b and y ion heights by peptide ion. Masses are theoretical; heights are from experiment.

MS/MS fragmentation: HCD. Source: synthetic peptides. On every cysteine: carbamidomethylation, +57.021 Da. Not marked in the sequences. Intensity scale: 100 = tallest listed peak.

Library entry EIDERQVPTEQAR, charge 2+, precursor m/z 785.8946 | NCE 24
175.119 3 y1+
374.215 6 y3+
542.797 17 y9++
607.318 100 y10++
643.305 2 b5+
701.358 9 y6+
721.373 15 y12++
870.432 7 b7+
928.485 2 y8+
1197.575 7 b10+

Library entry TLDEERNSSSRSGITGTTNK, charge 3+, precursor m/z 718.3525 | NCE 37
147.113 100 y1+
215.139 19 b2+
261.156 69 y2+
362.203 32 y3+
638.300 31 b11++
710.327 20 b13++
766.869 41 b14++
783.403 22 y15++
817.392 28 b15++
845.903 50 b16++
896.427 53 b17++
946.951 82 b18++
1003.972 56 b19++

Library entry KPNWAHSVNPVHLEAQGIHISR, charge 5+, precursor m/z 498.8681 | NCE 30
175.119 10 y1+
226.155 4 b2+
228.138 1 y6+++
256.651 54 y4++
262.151 26 y2+
313.193 4 y5++
340.198 2 b3+
341.703 8 y6++
367.690 20 b6++
375.235 55 y3+
405.733 4 y7++
411.206 17 b7++
420.898 62 y11+++
441.251 23 y8++
453.921 2 y12+++
456.570 9 b12+++
460.741 6 b8++
486.272 27 y13+++
494.265 3 b13+++
505.773 25 y9++
512.294 68 y4+
517.762 91 b9++
524.286 23 y14+++
526.277 6 b4+
537.279 6 b14+++
557.309 7 y15+++
560.958 12 b15+++
562.315 45 y10++
566.288 21 b10++
586.320 17 y16+++
597.314 24 b5+
603.645 3 b16+++
615.823 15 b11++
622.652 12 b17+++
625.378 5 y5+
630.844 100 y11++
632.006 21 y17+++
655.685 6 y18+++
680.378 5 y12++
682.399 28 y6+
684.352 5 b12++
717.712 3 y19+++
728.905 18 y13++
734.373 5 b6+
740.894 2 b13++
755.726 4 y20+++
785.926 12 y14++
805.415 4 b14++
810.458 9 y7+
835.460 2 y15++
840.934 3 b15++
878.976 6 y16++
881.495 15 y8+
920.474 2 b8+
933.474 9 b17++
947.506 3 y17++
1010.538 22 y9+
1034.517 3 b9+
1123.622 8 y10+
1260.681 3 y11+

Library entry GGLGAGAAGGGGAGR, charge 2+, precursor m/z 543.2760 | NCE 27
115.050 1 b2+
175.119 1 y1+
228.134 9 b3+
232.140 4 y2+
285.156 15 b4+
301.654 1 y8++
303.178 1 y3+
337.172 1 y9++
356.193 32 b5+
360.199 4 y4+
365.683 4 y10++
401.202 6 y11++
413.214 8 b6+
417.220 7 y5+
429.712 25 y12++
474.242 19 y6+
484.251 14 b7+
486.254 15 y13++
514.765 2 y14++
531.263 96 y7+
555.289 13 b8+
602.300 87 y8+
612.310 3 b9+
669.331 1 b10+
673.338 28 y9+
726.353 1 b11+
730.359 100 y10+
783.374 1 b12+
801.396 20 y11+
854.411 1 b13+
858.418 22 y12+
911.433 1 b14+
971.502 1 y13+

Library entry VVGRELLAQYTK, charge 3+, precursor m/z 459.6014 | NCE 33
147.113 16 y1+
199.144 9 b2+
248.160 16 y2+
256.166 1 b3+
305.663 1 y5++
327.700 1 b6++
411.224 13 y3+
539.282 6 y4+
541.309 3 b5+
561.319 1 y9++
589.830 100 y10++
610.320 17 y5+
639.364 66 y11++
654.393 11 b6+
723.404 5 y6+
767.477 3 b7+
836.488 1 y7+
966.573 1 b9+

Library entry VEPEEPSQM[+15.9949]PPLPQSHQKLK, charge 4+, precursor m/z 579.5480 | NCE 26
147.113 1 y1+
229.118 20 b2+
260.197 1 y2+
424.919 12 y11+++
473.931 3 y12+++
483.280 7 y8++
516.617 2 y13+++
539.822 1 y9++
577.979 6 y15+++
584.256 6 b5+
588.348 12 y10++
636.875 100 y11++
696.358 40 y18+++
710.392 15 y12++
768.341 1 b7+
774.422 1 y13++
817.938 2 y14++
866.464 11 y15++
896.400 3 b8+
930.985 4 y16++
965.553 6 y8+
995.507 1 y17++
1175.690 1 y10+
1272.742 1 y11+

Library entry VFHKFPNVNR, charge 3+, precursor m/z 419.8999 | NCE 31
175.119 12 y1+
247.144 8 b2+
289.162 28 y2+
300.167 17 y5++
330.187 1 b5++
373.701 4 y6++
384.203 7 b3+
388.230 27 y3+
437.748 19 y7++
502.273 23 y4+
506.278 84 y8++
512.298 2 b4+
542.290 3 b9++
579.812 15 y9++
599.326 100 y5+
659.366 8 b5+
746.394 100 y6+
874.489 60 y7+

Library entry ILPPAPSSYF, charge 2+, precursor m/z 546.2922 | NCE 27
166.086 100 y1+
227.175 18 b2+
329.150 11 y2+
600.266 13 y5+
763.435 18 b8+
865.409 36 y8+
926.498 30 b9+

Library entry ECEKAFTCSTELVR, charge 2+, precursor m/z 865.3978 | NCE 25
175.119 38 y1+
274.187 25 y2+
618.255 27 b5+
656.340 39 y11++
765.324 23 b6+
800.877 23 y13++
864.424 42 y7+
965.472 64 y8+
1112.541 82 y9+
1183.578 100 y10+
1311.673 22 y11+

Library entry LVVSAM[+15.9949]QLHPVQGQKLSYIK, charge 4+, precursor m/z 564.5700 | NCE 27
147.113 4 y1+
213.160 35 b2+
260.197 1 y2+
312.228 2 b3+
510.292 1 y4+
532.809 1 y9++
595.994 10 y15+++
596.331 7 b11++
619.673 20 y16+++
623.376 2 y5+
630.869 13 y11++
648.684 60 y17+++
681.707 100 y18+++
699.399 11 y12++
714.729 4 y19+++
745.391 1 b7+
755.941 4 y13++
819.970 6 y14++
893.488 6 y15++
929.006 11 y16++
936.551 1 y8+
972.522 20 y17++
1064.610 1 y9+
1260.731 2 y11+

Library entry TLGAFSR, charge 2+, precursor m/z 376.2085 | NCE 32
175.119 13 y1+
215.139 8 b2+
262.151 2 y2+
272.160 2 b3+
409.219 7 y3+
480.257 6 y4+
537.278 100 y5+
650.362 6 y6+

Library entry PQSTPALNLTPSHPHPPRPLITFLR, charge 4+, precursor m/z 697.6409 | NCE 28
175.119 1 y1+
226.119 13 b2+
313.151 3 b3+
414.198 5 b4+
481.958 1 y12+++
527.644 1 y13+++
582.288 3 b6+
589.006 12 y15+++
605.377 4 y10++
622.688 4 y16+++
672.849 1 b13++
695.372 3 b7+
698.397 100 y18+++
722.433 10 y12++
736.092 2 y19+++
790.962 2 y13++
792.122 23 y21+++
809.415 7 b8+
825.804 4 y22+++
834.478 2 y14++
854.815 12 y23+++
883.005 43 y15++
897.501 3 y24+++
922.499 1 b9+
933.529 10 y16++
990.070 3 y17++
1047.092 4 y18++